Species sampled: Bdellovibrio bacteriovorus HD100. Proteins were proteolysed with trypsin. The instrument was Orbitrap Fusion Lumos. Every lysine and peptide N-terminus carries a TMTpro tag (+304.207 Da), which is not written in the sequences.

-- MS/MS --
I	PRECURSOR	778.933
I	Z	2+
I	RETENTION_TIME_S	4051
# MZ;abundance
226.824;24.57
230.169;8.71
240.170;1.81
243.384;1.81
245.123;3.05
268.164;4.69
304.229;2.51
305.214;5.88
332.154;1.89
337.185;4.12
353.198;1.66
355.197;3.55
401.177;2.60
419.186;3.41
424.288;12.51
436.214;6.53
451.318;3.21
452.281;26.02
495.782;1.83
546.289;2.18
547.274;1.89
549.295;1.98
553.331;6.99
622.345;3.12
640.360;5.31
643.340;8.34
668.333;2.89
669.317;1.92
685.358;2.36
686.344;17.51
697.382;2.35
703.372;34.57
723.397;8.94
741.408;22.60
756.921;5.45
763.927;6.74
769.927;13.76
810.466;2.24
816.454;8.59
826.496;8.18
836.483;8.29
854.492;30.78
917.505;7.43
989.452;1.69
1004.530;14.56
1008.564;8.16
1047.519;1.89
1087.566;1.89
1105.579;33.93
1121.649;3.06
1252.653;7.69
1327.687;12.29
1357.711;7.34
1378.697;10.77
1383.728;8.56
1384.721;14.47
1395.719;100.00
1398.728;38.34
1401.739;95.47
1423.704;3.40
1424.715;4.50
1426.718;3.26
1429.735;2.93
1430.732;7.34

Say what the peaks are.
* 436.214 = y4+
* 549.295 = y5+ +I
* 703.372 = y7+ +PG
* 816.454 = y8+ +L
* 917.505 = y9+ +T
* 1004.530 = y10+ +S
* 1105.579 = y11+ +T
* 452.281 = b1+ +F
* 553.331 = b2+ +T
* 640.360 = b3+ +S
* 741.408 = b4+ +T
* 854.492 = b5+ +L
* 1008.564 = b7+ +PG
* 1121.649 = b8+ +I
* 245.123 = y2-NH3+
* 332.154 = y3-NH3+
* 419.186 = y4-NH3+
* 685.358 = y7-H2O+
* 686.344 = y7-NH3+
* 1087.566 = y11-H2O+
* 622.345 = b3-H2O+
* 723.397 = b4-H2O+
* 836.483 = b5-H2O+
* 424.288 = a1+
* 826.496 = a5+
* 769.927 = precursor-H2O++
* 268.164 = int LPG
* 355.197 = int PGIS
* 305.214 = tag ion

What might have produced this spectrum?
FTSTLPGISSSR
Est. probability: 0.99

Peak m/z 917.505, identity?
The peak at m/z 917.505 comes from y9+, that is, the last 9 residues (TLPGISSSR), charge 1+.